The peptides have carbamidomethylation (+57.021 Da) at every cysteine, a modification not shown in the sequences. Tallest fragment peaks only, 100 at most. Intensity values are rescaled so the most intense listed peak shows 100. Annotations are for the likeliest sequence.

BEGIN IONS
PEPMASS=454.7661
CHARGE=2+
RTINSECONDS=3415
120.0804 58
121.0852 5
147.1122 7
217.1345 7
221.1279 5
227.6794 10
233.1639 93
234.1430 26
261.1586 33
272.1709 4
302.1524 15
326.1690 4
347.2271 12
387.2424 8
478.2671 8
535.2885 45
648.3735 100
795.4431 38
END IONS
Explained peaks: y(1) +K = 147.1122, y(2) +S = 234.1430, y(3) +I = 347.2271, y(4) +M = 478.2671, y(5) +G = 535.2885, y(6) +I = 648.3735, y(7) +F = 795.4431, b(2) +LF = 261.1586, a(2) = 233.1639, int IGM = 302.1524, imm(F) = 120.0804, imm(F) M+1 = 121.0852
Candidate sequences: {"LFIGMISK": "almost certain"}
Calculated mass: 907.5201 Da; Precursor error: -2.7 ppm; Bonds covered: 7 of 7; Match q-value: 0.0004; From protein: CUGBP Elav-like family member 1 (CELF1, Q92879); Residues: 110-117; Measured neutral mass: 907.518 Da; Order taken from the database: none

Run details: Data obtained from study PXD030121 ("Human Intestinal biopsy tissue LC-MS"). This one is from Homo sapiens. Conditions of this sample: material: colon biopsy tissue; clinical group: severe ulcerative colitis; treatment: none (no infliximab history). Proteolysis was carried out with trypsin. Fragmentation was carried out by HCD, with Orbitrap Exploris 480 as the instrument.